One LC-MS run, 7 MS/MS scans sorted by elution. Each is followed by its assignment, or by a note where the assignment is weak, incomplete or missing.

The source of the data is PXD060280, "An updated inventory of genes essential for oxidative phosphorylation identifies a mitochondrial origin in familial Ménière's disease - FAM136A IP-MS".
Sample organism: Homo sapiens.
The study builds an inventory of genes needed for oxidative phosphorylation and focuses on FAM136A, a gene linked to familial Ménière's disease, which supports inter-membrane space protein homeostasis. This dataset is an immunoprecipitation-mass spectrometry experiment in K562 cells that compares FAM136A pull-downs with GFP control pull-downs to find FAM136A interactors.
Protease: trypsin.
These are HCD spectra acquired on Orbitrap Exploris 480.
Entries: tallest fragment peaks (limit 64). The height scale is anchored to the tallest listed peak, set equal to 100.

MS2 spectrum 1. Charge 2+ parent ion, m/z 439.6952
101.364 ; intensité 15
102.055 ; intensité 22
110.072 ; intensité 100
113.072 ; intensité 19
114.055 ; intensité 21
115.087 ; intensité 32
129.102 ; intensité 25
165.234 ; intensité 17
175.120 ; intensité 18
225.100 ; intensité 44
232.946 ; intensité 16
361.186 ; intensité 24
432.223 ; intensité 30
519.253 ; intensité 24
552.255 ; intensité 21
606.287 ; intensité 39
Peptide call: TEESADAR
Match probability: 98%
Elemental formula: C33H55N11O17
Theoretical neutral mass: 877.3777 Da
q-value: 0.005
Measured neutral mass: 877.376 Da
Peak identities:
imm E	102.055
y1	175.120
y3	361.186
y4	432.223
y5	519.253

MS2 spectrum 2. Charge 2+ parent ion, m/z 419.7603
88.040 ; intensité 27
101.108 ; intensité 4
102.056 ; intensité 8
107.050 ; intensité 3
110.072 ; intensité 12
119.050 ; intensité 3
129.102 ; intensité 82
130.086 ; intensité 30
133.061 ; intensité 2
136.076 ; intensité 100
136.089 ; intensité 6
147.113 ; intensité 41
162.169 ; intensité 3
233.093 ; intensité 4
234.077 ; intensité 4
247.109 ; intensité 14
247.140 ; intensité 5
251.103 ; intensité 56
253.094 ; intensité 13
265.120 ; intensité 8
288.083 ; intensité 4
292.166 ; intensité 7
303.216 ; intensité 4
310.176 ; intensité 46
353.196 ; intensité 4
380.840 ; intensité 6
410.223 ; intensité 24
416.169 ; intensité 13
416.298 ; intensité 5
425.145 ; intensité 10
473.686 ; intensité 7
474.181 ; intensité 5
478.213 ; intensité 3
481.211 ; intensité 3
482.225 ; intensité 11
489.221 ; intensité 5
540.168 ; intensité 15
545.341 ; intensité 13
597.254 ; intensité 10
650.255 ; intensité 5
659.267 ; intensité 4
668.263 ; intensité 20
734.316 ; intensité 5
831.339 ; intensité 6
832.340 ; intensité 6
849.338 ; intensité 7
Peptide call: none found
Measured neutral mass: 837.506 Da

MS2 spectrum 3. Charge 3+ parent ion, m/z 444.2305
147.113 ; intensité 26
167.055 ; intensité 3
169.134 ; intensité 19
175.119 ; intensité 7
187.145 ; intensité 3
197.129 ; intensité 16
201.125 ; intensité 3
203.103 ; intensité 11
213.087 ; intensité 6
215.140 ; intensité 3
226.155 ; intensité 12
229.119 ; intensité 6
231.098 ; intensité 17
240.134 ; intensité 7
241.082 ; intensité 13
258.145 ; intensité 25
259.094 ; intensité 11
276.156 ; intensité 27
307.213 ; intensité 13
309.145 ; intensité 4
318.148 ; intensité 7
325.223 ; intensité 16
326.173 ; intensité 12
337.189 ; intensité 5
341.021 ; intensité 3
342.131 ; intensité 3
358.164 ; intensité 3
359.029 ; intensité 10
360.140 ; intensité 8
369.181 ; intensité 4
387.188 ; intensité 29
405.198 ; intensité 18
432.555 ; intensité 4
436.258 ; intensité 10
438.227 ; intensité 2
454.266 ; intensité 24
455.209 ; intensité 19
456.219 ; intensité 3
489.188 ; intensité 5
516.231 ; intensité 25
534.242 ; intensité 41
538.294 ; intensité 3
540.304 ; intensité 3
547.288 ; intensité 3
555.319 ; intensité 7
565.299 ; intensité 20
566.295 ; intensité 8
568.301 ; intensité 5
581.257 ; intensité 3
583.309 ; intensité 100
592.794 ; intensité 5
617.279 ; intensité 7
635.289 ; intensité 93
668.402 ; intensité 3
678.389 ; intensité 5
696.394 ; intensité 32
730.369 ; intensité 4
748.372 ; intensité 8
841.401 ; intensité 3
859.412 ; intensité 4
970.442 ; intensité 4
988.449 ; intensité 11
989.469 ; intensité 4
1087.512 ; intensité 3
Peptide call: KPVEELTEEEK
Match probability: 99%
Elemental formula: C57H95N13O23
Theoretical neutral mass: 1329.6664 Da
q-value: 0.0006
Measured neutral mass: 1329.670 Da
Peak identities:
y1	147.113
internal-PV-CO	169.134
internal-LT-CO	187.145
internal-PV	197.129
internal-VE-CO	201.125
y3²⁺	203.103
internal-TE-H2O	213.087
internal-LT	215.140
b2	226.155
internal-VE	229.119
internal-TE	231.098
internal-EE-H2O	241.082
y2-H2O	258.145
internal-EE	259.094
y2	276.156
b3-H2O	307.213
y5-H2O²⁺	309.145
y5²⁺	318.148
b3	325.223
internal-PVE	326.173
internal-TEE-H2O	342.131
internal-VEE	358.164
internal-TEE	360.140
y9³⁺	369.181
y3-H2O	387.188
y3	405.198
b4-H2O	436.258
p-H2O³⁺	438.227
b4	454.266
y4-H2O	516.231
y4	534.242
b5-H2O	565.299
internal-PVEEL	568.301
b5	583.309
b10²⁺	592.794
y5-H2O	617.279
y5	635.289
a6	668.402
b6-H2O	678.389
b6	696.394
y6-H2O	730.369
y6	748.372
y7-H2O	859.412
y8-H2O	988.449
y9-H2O	1087.512

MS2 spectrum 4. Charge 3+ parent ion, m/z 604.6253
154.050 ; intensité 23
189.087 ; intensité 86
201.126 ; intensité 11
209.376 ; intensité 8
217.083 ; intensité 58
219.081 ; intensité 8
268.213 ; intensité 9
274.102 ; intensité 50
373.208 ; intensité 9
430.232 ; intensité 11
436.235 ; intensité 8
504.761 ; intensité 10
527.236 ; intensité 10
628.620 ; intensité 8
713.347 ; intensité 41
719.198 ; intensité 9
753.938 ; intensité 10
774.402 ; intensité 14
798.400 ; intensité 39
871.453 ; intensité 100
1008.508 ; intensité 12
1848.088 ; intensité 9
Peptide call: SEGLSMAQHPGLSSGPEK
Match probability: 90%
Elemental formula: C75H122N22O28S
Theoretical neutral mass: 1810.8520 Da
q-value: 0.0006
Measured neutral mass: 1810.854 Da
Peak identities:
a2	189.087
internal-LS	201.126
b2	217.083
internal-SM	219.081
b3	274.102
y3	373.208
y4	430.232
y9²⁺	436.235
y10²⁺	504.761
y14²⁺	713.347
y8	774.402
y16²⁺	798.400
y9	871.453
y10	1008.508

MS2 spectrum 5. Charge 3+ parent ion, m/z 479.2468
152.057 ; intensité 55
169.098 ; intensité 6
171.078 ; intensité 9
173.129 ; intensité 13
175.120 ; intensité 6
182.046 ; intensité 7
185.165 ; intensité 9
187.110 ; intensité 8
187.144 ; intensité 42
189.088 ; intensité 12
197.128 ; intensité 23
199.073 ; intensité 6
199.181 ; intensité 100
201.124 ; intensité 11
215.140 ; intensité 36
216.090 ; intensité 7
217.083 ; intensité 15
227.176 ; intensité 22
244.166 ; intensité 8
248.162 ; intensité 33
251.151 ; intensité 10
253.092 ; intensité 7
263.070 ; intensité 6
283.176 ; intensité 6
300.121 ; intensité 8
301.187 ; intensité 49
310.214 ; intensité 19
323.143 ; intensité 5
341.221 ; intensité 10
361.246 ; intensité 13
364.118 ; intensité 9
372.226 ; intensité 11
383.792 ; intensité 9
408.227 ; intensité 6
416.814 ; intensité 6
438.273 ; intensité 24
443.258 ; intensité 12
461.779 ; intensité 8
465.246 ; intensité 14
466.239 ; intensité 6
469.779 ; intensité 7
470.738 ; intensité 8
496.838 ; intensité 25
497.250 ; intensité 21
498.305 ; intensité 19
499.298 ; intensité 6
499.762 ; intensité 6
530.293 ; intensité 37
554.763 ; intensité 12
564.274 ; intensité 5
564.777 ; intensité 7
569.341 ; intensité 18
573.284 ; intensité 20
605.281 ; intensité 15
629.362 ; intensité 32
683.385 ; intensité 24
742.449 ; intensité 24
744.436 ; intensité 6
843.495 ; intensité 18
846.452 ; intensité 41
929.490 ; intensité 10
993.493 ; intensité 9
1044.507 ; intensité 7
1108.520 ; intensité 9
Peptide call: LLTDM(+15.99)YNAHLTK
Match probability: 99%
Elemental formula: C63H102N16O20S
Theoretical neutral mass: 1434.7177 Da
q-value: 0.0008
Measured neutral mass: 1434.719 Da
Peak identities:
a2	199.181
b2	227.176
y2	248.162
b3-H2O	310.214
y3	361.246
internal-TDM(+15.99)	364.118
b4	443.258
y8-CH4SO²⁺	465.246
y8²⁺	497.250
y4	498.305
y9²⁺	554.763
y5	569.341
y10-CH4SO²⁺	573.284
y10²⁺	605.281
y6	683.385
y7	846.452
y8-CH4SO	929.490
y8	993.493
y9	1108.520

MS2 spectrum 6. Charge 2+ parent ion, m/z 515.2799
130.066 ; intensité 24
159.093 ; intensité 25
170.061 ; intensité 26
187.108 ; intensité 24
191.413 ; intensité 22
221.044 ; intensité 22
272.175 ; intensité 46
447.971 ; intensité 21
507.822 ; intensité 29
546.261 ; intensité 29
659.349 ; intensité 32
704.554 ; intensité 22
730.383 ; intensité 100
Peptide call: WLAIDANAR
Match probability: 90%
Elemental formula: C46H72N14O13
Theoretical neutral mass: 1028.5403 Da
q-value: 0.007
Measured neutral mass: 1028.545 Da
Peak identities:
imm W	159.093
a2	272.175
y5	546.261
y6	659.349
y7	730.383

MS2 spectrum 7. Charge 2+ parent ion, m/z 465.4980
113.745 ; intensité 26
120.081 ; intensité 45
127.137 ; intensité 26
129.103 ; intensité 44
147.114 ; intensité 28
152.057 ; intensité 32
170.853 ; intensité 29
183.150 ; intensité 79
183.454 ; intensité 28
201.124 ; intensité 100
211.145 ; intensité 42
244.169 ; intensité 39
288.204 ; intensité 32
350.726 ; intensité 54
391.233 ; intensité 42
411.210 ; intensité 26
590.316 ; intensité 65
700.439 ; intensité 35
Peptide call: unknown
Measured neutral mass: 928.981 Da